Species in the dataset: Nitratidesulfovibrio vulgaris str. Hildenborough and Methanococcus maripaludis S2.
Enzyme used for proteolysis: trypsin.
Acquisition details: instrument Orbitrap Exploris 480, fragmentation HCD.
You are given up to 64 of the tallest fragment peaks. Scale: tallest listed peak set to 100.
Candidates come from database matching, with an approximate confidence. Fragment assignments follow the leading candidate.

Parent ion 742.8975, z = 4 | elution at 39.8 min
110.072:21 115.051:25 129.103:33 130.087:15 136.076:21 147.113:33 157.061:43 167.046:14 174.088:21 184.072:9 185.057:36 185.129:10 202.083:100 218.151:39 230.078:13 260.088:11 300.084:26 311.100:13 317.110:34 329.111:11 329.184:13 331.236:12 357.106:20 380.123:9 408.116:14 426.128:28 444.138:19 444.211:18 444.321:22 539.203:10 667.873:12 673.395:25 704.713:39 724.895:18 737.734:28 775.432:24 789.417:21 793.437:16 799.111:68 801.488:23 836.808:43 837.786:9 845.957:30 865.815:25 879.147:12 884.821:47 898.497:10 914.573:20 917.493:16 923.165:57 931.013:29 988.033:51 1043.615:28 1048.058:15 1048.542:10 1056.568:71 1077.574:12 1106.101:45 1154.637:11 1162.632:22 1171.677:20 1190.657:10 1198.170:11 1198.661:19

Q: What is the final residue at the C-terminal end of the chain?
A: Lysine [K].

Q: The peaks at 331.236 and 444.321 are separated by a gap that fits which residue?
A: That is a gap of 113.085, so it matches leucine or isoleucine (L/I) (residue mass 113.084).

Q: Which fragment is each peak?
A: imm(H) (110.07), y1-18 (129.10), y1-17 (130.09), imm(Y) (136.08), y1 (147.11), a2 (174.09), b2-18 (184.07), b2-17 (185.06), int(LA) (185.13), b2 (202.08), y2 (218.15), int(ND) (230.08), int(DGS) (260.09), b3-17 (300.08), b3 (317.11), int(GSLA) (329.18), y3 (331.24), b4-17 (357.11), b5-17 (444.14), y4 (444.32), y11(2+) (667.87), y6 (673.40), y18(3+) (704.71), y12(2+) (724.90), y19(3+) (737.73), y20(3+) (775.43), y13(2+) (789.42), y21(3+) (799.11), y7 (801.49), y22(3+) (836.81), y14(2+) (845.96), y23(3+) (865.82), y24(3+) (884.82), y8 (914.57), y25(3+) (923.17), y16(2+) (931.01), y17(2+) (988.03), y9 (1043.62), y18-17(2+) (1048.06), y18(2+) (1056.57), y19(2+) (1106.10), y10-17 (1154.64), y20(2+) (1162.63), y10 (1171.68), y21(2+) (1198.17)

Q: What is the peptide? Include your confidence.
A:
1. SNDGSLAIVHNGIIENYQELKNDLLAK (0.99)